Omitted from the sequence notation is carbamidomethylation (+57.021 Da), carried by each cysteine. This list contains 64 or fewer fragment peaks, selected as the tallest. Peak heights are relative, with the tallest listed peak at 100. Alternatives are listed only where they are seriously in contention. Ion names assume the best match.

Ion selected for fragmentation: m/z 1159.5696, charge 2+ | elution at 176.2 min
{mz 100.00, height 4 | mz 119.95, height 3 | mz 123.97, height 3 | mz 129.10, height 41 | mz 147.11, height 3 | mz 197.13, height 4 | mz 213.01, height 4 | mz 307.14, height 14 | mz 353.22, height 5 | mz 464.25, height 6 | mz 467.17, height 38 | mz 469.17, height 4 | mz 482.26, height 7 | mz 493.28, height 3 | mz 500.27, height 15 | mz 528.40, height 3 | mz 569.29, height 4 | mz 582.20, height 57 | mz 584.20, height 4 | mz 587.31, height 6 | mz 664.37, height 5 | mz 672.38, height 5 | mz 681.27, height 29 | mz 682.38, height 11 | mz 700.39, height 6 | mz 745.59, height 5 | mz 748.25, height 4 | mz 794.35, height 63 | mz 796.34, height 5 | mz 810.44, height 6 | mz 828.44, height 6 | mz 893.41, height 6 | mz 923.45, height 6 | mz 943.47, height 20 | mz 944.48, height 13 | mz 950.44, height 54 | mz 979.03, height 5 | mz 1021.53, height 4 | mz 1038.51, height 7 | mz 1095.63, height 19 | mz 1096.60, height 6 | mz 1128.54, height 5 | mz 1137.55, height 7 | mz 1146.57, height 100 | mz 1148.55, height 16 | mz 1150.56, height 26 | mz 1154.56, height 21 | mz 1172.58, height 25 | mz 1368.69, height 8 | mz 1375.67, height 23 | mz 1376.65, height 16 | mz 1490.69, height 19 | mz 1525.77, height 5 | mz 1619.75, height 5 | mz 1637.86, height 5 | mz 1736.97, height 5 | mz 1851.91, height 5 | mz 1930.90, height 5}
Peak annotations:
147.11 → y1+ +K
307.14 → y2+ +C
467.17 → y3+ +C
582.20 → y4+ +D
681.27 → y5+ +V
794.35 → y6+ +L
893.41 → y7+ +V
950.44 → y8+ +G
1146.57 → y10+ +PV
1375.67 → y12+ +TQ
1490.69 → y13+ +D
1038.51 → y18++
500.27 → b4+
587.31 → b5+ +S
700.39 → b6+ +L
828.44 → b7+ +Q
943.47 → b8+ +D
1172.58 → b10+ +TQ
1368.69 → b12+ +PV
1637.86 → b15+ +GVL
1736.97 → b16+ +V
129.10 → y1-H2O+
1128.54 → y10-H2O+
1930.90 → y17-NH3+
353.22 → b3-H2O+
482.26 → b4-H2O+
569.29 → b5-H2O+
682.38 → b6-H2O+
810.44 → b7-H2O+
1154.56 → b10-H2O+
1150.56 → p-H2O++
197.13 → internal PV
Leading candidate: ELKESLQDTQPVGVLVDCCK, probability 0.99
Modifications: only the fixed ones
Mass error: -2.0 ppm
Explained intensity: 80%
Protein: RNA cytidine acetyltransferase (NAT10, Q9H0A0)
Position in protein: 237-256
Protein's organism: Homo sapiens
Measured neutral mass: 2317.125 Da
Residues whose order the peaks leave open: E1-L2, K3-E4, T9-Q10, P11-V12

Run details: The sample derives from Homo sapiens. Conditions of this sample: material: cell line; strain: PEO1. Protease: trypsin. Peptides were fragmented with HCD.